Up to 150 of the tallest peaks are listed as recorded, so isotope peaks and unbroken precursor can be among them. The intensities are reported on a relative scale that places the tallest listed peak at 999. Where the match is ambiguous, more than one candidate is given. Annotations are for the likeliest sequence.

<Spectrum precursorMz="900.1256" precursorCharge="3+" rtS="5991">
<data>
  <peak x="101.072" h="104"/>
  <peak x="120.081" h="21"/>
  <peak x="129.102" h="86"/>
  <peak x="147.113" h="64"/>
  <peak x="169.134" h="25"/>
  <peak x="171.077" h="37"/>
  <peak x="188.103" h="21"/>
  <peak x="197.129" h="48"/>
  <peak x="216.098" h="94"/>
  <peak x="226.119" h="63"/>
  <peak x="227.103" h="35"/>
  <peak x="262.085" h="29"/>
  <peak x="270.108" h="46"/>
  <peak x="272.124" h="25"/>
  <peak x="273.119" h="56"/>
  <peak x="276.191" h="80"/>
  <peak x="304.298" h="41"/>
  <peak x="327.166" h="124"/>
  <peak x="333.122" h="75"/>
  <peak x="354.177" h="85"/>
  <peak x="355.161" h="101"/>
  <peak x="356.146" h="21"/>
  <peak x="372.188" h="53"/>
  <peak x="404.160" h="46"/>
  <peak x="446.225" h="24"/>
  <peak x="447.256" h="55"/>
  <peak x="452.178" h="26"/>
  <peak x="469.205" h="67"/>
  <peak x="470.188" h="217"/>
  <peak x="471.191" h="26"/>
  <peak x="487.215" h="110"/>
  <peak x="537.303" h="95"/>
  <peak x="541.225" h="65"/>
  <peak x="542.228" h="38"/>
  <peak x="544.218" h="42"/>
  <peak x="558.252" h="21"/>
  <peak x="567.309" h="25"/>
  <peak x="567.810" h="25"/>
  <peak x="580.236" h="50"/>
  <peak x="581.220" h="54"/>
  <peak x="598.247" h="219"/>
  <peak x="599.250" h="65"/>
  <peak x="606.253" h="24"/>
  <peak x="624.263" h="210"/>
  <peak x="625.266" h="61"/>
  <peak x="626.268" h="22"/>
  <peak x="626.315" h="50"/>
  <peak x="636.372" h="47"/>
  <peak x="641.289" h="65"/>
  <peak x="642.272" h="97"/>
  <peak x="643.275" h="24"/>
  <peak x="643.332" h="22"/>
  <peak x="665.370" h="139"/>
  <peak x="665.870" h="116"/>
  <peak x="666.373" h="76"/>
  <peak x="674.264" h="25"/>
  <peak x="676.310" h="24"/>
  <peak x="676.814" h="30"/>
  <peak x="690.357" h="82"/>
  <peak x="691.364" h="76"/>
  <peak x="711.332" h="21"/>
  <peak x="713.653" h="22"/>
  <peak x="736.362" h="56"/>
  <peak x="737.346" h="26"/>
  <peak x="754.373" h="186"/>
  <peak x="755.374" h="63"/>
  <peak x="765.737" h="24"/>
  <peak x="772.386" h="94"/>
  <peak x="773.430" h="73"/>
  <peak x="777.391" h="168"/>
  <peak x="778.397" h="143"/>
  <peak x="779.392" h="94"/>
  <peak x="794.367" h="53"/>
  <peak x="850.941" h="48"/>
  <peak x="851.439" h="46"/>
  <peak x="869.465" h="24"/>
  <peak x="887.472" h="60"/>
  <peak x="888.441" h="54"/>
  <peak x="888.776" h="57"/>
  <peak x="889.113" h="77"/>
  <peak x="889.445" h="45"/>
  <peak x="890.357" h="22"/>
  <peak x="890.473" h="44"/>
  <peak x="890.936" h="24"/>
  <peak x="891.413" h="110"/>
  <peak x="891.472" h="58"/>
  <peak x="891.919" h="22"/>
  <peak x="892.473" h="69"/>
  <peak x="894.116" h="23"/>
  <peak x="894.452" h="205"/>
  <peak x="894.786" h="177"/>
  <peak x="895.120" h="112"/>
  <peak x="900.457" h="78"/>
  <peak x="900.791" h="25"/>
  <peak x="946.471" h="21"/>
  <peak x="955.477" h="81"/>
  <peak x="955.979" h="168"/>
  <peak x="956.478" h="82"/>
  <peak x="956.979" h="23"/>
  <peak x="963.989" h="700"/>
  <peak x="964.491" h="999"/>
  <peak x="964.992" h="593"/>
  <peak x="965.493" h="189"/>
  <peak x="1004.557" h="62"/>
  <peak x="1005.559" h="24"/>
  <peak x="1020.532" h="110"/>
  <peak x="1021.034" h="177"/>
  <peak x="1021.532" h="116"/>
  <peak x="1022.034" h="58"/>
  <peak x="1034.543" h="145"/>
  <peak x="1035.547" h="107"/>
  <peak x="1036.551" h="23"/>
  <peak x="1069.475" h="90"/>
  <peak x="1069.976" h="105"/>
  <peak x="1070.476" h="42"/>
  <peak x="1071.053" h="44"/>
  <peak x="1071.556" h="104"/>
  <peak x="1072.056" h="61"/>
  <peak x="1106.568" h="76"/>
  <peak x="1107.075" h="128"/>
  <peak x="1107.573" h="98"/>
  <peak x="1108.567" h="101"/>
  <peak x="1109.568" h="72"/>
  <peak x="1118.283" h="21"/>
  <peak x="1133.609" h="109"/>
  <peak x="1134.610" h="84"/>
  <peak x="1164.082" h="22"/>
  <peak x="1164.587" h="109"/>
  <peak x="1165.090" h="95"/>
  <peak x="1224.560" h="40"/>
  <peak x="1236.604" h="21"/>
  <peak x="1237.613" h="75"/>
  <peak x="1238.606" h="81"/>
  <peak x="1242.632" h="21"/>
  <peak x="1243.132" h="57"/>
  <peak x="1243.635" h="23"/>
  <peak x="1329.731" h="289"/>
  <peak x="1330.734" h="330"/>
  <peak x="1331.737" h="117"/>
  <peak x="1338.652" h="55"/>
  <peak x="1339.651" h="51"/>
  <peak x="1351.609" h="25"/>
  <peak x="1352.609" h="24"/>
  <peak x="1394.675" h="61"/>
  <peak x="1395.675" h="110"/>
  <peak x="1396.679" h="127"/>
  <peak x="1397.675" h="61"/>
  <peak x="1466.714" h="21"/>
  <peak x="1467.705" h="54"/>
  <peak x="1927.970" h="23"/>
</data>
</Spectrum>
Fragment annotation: 964.491 is y16++ M+1, 963.989 is y16++, 964.992 is y16++ M+2, 1330.734 is y11 M+1, 1329.731 is y11, 598.247 is int(PEENQ), 470.188 is b5-NH3, 894.452 is parent-NH3+++, 965.493 is y16++ M+3, 754.373 is b8-H2O, 894.786 is parent-NH3+++ M+1, 1021.034 is y17++ M+1, 955.979 is y16-NH3++ M+1, 1034.543 is y8, 665.370 is y11++, 1107.075 is y19++ M+1, 1331.737 is y11 M+2, 665.870 is y11++ M+1, 1021.532 is y17++ M+2, 895.120 is parent-NH3+++ M+2, 487.215 is b5, 1020.532 is y17++, 1133.609 is y9, 1035.547 is y8 M+1, 101.072 is a1, 1071.556 is y18++ M+1, 355.161 is b4-NH3, 1107.573 is y19++ M+2, 642.272 is b7-NH3, 537.303 is y4, 772.386 is b8, 216.098 is b2, 129.102 is y1-H2O, 354.177 is b4-H2O, 1134.610 is y9 M+1, 956.478 is y16-NH3++ M+2, 955.477 is y16-NH3++, 666.373 is y11++ M+2, 1106.568 is y19++, 773.430 is y6, 469.205 is b5-H2O, 541.225 is b6-NH3, 599.250 is int(PEENQ) M+1, 641.289 is b7-H2O, 147.113 is y1, 755.374 is b8-H2O M+1, 226.119 is int(QP), 1072.056 is y18++ M+2, 887.472 is y7, 1022.034 is y17++ M+3, 273.119 is b3, 372.188 is b4, 197.129 is int(PV), 850.941 is y14++, 636.372 is y5, 851.439 is y14++ M+1, 1071.053 is y18++, 542.228 is b6-NH3 M+1, 227.103 is int(PE), 471.191 is b5-NH3 M+1, 272.124 is int(GVN(+0.98)), 1351.609 is b13-H2O, 567.810 is y9++ M+1, 567.309 is y9++, 169.134 is int(PV-CO), 1352.609 is b13-H2O M+1, 643.275 is b7-NH3 M+1, 894.116 is parent-H2O+++, 1036.551 is y8 M+2, 956.979 is y16-NH3++ M+3, 1164.082 is y20++, 558.252 is b6, 120.081 is imm F, 356.146 is int(PEE), 188.103 is a2
Call: QSGVN(+0.98)ATLPEENQPVVFNHVYNIK (prob. 99%)
PTMs: deamidation on N5; Formula: C120H184N32O39; Theoretical neutral mass: 2697.3398 Da; Precursor error: +5.6 ppm; Protein: Tenascin (TNC, P24821); Taxon: Homo sapiens; Measured neutral mass: 2697.355 Da; Residues whose order the peaks leave open: Q1-S2, P9-E10, E11-Q13, P14-V15, Y21-I23

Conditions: The sample under study is from Homo sapiens. Recorded for this sample: strain: U2OS; material: cells; method: Q Exactive HF. Proteins were digested with trypsin. The experiment used HCD for fragmentation.